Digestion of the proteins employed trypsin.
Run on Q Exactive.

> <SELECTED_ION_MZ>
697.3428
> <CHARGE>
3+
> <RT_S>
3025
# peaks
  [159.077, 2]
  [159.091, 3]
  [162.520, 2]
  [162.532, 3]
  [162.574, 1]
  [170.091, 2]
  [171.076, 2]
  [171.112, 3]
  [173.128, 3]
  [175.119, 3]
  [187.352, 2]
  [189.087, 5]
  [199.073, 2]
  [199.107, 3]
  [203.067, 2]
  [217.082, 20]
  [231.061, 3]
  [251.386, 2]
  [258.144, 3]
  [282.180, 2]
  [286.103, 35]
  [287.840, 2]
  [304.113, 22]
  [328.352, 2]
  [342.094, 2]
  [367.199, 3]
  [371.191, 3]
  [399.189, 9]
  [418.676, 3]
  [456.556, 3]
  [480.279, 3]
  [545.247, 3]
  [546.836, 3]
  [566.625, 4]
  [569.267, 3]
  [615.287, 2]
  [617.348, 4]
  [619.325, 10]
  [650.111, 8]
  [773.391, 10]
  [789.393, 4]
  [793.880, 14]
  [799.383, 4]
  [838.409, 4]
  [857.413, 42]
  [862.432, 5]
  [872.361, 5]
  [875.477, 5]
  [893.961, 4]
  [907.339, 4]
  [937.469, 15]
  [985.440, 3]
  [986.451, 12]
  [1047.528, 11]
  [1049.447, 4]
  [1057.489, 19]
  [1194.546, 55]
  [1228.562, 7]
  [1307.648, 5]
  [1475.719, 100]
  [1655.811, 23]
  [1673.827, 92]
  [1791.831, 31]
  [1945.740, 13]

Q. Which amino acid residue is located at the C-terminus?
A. Arginine [R].

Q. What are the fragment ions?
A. 1475.72 y13, 1673.83 y15, 1194.55 y10, 857.41 y7, 286.10 b3-H2O, 1655.81 y15-H2O, 304.11 b3, 217.08 b2, 1057.49 y9, 937.47 y17²⁺, 986.45 y8, 399.19 b4-H2O, 189.09 a2, 893.96 y16²⁺, 175.12 y1, 171.11 internal-PT-CO, 480.28 internal-PTPAI, 199.11 internal-PT, 367.20 internal-PTPA, 282.18 internal-PAI, 199.07 b2-H2O

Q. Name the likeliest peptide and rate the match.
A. SESLPTPAIHAEPQEEAQR
P(correct): 99%
Not ruled out: n/a

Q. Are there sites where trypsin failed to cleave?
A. There are none.

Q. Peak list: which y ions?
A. y1, y7, y8, y9, y10, y13, y15, y16 and y17.

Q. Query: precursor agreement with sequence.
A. Computed m/z 697.3431, giving -0.5 ppm error.